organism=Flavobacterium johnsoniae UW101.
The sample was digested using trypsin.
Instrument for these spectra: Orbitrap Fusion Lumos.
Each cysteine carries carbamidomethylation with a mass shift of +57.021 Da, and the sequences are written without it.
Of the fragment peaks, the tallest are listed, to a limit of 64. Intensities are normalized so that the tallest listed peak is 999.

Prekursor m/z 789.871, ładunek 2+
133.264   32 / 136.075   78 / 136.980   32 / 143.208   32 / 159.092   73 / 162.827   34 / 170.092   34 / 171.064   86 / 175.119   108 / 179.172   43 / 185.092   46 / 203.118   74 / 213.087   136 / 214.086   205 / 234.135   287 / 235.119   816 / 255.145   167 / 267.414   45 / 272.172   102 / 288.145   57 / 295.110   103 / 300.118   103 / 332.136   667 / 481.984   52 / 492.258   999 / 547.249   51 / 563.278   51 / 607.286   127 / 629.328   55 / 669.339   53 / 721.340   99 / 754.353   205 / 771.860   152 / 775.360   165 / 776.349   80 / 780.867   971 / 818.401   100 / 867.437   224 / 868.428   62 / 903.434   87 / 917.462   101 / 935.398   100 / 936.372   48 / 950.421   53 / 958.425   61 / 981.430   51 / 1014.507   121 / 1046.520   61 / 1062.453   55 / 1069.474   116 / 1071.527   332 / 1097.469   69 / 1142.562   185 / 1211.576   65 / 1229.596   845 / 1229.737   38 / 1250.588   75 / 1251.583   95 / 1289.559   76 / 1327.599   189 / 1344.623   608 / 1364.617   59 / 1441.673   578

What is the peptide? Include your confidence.
HPDSAGFLFDGYPR
Reliability: near certain

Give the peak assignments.
175.119 y1+, 272.172 y2+, 492.258 y4+, 607.286 y5+, 754.353 y6+, 867.437 y7+, 1014.507 y8+, 1071.527 y9+, 1142.562 y10+, 1229.596 y11+, 1344.623 y12+, 1441.673 y13+, 721.340 y13++, 235.119 b2+, 255.145 y2-NH3+, 1211.576 y11-H2O+, 1327.599 y12-NH3+, 332.136 b3-H2O+, 1069.474 b10-H2O+, 1289.559 b12-H2O+, 780.867 precursor-H2O++, 185.092 PD-CO internal, 213.087 PD internal, 300.118 PDS internal, 136.075 imm(Y)

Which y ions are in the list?
y1, y2, y4, y5, y6, y7, y8, y9, y10, y11, y12 and y13.